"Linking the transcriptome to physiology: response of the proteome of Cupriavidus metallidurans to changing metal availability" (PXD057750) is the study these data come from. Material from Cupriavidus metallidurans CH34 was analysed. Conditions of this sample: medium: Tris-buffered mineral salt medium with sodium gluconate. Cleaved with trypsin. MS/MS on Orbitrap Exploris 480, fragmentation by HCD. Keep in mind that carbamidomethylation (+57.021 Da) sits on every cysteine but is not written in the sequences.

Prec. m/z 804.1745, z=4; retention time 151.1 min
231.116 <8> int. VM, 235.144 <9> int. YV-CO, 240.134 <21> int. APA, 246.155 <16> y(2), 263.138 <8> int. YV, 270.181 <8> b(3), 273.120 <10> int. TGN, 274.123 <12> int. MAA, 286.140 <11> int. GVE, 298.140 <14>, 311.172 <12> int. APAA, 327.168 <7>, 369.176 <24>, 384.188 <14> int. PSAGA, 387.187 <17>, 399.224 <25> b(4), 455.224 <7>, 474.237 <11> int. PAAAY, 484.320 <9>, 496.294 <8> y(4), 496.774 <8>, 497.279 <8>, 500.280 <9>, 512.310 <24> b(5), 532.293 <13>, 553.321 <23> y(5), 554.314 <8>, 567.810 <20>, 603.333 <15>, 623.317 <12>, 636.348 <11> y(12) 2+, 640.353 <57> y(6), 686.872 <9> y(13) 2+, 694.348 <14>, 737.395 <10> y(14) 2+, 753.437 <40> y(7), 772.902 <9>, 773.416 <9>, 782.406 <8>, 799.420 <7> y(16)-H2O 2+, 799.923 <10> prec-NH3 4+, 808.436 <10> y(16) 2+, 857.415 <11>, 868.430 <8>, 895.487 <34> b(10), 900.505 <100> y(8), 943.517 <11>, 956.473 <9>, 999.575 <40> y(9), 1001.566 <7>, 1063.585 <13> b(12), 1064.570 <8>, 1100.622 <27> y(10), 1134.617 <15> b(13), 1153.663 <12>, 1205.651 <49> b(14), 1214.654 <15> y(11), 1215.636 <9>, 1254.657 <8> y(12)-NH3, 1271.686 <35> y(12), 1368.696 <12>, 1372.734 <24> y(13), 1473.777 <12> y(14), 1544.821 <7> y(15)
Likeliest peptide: LGVELPSAGAPAAAYVMAATTGNTVFLSGHIAR
Est. probability: 99%
Modifications: none
Theoretical neutral mass: 3212.6652 Da
Protein match: Endoribonuclease L-PSP (Protein synthesis inhibitor) (Rmet_2512, Q1LKD7)
Position in protein: 10-42